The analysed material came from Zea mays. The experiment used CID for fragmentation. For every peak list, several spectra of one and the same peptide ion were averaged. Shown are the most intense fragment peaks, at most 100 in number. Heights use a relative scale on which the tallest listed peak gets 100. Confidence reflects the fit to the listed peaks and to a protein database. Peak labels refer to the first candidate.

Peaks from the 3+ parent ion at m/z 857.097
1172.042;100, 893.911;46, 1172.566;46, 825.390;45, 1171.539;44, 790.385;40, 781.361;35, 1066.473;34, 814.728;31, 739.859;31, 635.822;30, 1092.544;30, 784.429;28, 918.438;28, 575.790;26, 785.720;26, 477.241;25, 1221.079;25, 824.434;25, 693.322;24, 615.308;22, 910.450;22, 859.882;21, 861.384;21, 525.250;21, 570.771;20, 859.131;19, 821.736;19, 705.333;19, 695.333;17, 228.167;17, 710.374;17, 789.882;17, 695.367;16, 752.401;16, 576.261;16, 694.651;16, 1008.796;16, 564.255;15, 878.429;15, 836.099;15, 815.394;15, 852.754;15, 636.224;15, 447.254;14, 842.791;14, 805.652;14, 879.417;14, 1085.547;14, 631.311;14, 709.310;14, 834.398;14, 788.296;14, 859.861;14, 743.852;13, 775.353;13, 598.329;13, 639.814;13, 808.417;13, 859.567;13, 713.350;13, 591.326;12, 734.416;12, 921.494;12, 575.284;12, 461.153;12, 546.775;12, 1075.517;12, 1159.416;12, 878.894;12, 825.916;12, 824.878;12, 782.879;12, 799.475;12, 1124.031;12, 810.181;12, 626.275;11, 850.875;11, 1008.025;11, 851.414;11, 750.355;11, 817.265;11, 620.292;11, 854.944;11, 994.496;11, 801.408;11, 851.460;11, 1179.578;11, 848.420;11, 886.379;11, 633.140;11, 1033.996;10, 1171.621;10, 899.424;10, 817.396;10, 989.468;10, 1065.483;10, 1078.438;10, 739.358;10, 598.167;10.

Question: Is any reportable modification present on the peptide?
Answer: Yes. Modification(s): carbamidomethylation on C5, carbamidomethylation on C17 and carbamidomethylation on C20.

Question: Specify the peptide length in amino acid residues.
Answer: Residues: 22.

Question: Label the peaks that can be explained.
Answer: y(4) 477.24, y(6) 750.36, y(9) 1092.54, y(9) 2+ 546.78, y(14) 2+ 824.88, y(18) 2+ 1066.47, y(20) 2+ 1171.54, y(21) 2+ 1221.08, b(2) 228.17, b(5) 598.33, b(7) 784.43, b(8) 921.49, b(10) 2+ 575.28, b(11) 2+ 639.81, b(13) 2+ 739.36, b(14) 2+ 789.88, b(16) 2+ 910.45, b(19) 2+ 1075.52, y(7)-NH3 861.38, b(12)-NH3 2+ 695.33, b(14)-NH3 2+ 781.36, prec-NH3 3+ 851.41, y(20) 2+ M+1 1172.04

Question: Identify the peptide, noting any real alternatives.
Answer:
  KVPIC(cam)SVHPMEQATIQC(cam)LGC(cam)LK, 99%

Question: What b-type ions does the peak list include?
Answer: b2, b5, b7, b8, b10, b11, b13, b14, b16 and b19.

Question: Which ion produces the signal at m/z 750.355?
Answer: The peak at m/z 750.355 belongs to y(6), i.e. the last 6 residues (CLGCLK), charge 1+.